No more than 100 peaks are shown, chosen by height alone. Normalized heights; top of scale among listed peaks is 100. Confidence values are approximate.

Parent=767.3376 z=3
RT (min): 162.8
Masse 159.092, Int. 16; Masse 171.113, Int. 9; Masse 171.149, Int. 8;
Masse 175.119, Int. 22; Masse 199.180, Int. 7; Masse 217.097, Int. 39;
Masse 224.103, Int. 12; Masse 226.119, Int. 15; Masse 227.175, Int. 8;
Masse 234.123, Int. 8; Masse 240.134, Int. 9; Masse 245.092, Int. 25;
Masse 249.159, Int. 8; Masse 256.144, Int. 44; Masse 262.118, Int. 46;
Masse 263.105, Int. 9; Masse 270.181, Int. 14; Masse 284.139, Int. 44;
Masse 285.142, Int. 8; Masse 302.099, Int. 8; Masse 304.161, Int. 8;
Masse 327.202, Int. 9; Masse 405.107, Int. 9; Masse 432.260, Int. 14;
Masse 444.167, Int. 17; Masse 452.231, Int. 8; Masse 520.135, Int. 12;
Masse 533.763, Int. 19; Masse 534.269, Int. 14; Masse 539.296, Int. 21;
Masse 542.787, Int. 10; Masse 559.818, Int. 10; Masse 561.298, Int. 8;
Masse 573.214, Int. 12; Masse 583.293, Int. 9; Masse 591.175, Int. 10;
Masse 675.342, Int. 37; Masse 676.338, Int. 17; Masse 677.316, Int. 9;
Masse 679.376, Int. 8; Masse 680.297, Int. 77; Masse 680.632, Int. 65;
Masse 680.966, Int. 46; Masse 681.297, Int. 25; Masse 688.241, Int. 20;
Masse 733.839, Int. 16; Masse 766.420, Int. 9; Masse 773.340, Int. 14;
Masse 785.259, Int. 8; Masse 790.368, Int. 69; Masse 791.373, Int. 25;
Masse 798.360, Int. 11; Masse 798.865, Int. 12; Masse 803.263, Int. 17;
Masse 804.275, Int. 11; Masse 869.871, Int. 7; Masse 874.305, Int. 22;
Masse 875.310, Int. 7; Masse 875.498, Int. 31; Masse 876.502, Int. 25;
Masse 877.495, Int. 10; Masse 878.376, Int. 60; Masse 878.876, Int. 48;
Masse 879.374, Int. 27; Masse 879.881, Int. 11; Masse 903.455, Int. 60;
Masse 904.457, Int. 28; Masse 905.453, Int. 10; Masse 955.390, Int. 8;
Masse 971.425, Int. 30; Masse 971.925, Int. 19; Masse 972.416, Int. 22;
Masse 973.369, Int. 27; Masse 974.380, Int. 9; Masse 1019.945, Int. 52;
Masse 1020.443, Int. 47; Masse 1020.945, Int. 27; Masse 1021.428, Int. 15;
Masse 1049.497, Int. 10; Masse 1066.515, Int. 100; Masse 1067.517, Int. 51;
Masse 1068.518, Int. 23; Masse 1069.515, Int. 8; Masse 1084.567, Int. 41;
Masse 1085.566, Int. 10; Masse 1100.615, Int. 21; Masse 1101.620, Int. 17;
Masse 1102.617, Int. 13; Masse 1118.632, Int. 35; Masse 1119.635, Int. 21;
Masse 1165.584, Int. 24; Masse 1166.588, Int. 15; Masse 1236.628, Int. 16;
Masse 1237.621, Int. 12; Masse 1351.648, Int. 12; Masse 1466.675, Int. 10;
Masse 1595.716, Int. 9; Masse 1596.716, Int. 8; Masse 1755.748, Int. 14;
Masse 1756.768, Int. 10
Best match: FNPWC[Carbamidomethyl]EDDAVYLDNEKER
Match confidence: 99%
Also possible: none
Error: +2.5 ppm
Protein: Coagulation factor XIII A chain (F13A1, P00488)
Protein positions: 185-202
Taxon: Homo sapiens
Ion assignments: 159.092 imm(W), 171.113 internal AV, 175.119 y1, 234.123 a2, 245.092 b2-NH3, 256.144 internal PW-CO, 262.118 b2, 284.139 internal PW, 285.142 internal PW iso1, 302.099 internal DDA, 304.161 y2, 405.107 internal C[Carbamidomethyl]ED, 432.260 y3, 444.167 internal PWC[Carbamidomethyl], 452.231 y7 2+, 520.135 internal C[Carbamidomethyl]EDD, 533.763 y8 2+, 534.269 y8 2+ iso1, 561.298 y4, 573.214 internal PWC[Carbamidomethyl]E, 583.293 y9 2+, 675.342 y5, 680.297 y16 3+, 680.632 y16 3+ iso1, 680.966 y16 3+ iso2, 681.297 y16 3+ iso3, 688.241 internal PWC[Carbamidomethyl]ED, 733.839 y12 2+, 773.340 y6-NH3, 790.368 y6, 791.373 y6 iso1, 798.360 y13 2+, 798.865 y13 2+ iso1, 803.263 internal PWC[Carbamidomethyl]EDD, 869.871 y14-NH3 2+, 878.376 y14 2+, 878.876 y14 2+ iso1, 879.374 y14 2+ iso2, 879.881 y14 2+ iso3, 903.455 y7, 904.457 y7 iso1, 905.453 y7 iso2, 971.425 y15 2+, 971.925 y15 2+ iso1, 1019.945 y16 2+, 1020.443 y16 2+ iso1, 1020.945 y16 2+ iso2, 1049.497 y8-NH3, 1066.515 y8, 1067.517 y8 iso1, 1068.518 y8 iso2, 1069.515 y8 iso3, 1165.584 y9, 1166.588 y9 iso1, 1236.628 y10, 1237.621 y10 iso1, 1351.648 y11, 1466.675 y12, 1595.716 y13, 1596.716 y13 iso1, 1755.748 y14

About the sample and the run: Species of origin: Homo sapiens. The sample: material: peripheral blood mononuclear cell nuclear extract; treatment: none (nuclear proteome); extract: nuclear extract, FASP digest; method: label-free, UPS2 spike-in. Peptides were fragmented with HCD.